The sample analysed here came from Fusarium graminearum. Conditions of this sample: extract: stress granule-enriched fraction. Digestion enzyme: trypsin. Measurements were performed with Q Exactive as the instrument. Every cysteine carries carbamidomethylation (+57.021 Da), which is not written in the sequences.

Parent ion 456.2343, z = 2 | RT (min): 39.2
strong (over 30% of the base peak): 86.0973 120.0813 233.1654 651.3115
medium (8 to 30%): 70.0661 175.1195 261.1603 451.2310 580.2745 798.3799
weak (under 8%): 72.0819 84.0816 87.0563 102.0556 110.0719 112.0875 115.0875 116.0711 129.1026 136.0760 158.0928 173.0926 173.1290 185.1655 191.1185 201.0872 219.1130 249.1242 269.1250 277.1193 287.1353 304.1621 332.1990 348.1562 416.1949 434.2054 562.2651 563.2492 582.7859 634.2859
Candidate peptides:
  LFAEFER, probability 99%
PTMs: none | Formula: C43H62N10O12 | Monoisotopic mass: 910.4549 Da | Precursor mass error: -0.9 ppm | Share of listed intensity explained: 93% | Backbone bonds with an ion: 6 of 6 | Precursor neutral mass: 910.454 Da | Order taken from the database: none
Ions assigned: 86.0973 immonium L/I, 102.0556 immonium E, 112.0875 immonium R-NH3, 120.0813 immonium F, 158.0928 y1-NH3+, 173.0926 internal AE-CO, 175.1195 y1+, 191.1185 internal FA-CO, 201.0872 internal AE, 219.1130 internal FA, 233.1654 a2+, 249.1242 internal EF-CO, 261.1603 b2+, 277.1193 internal EF, 287.1353 y2-NH3+, 304.1621 y2+, 332.1990 b3+, 348.1562 internal FAE, 434.2054 y3-NH3+, 451.2310 y3+, 562.2651 y4-H2O+, 563.2492 y4-NH3+, 580.2745 y4+, 634.2859 y5-NH3+, 651.3115 y5+, 798.3799 y6+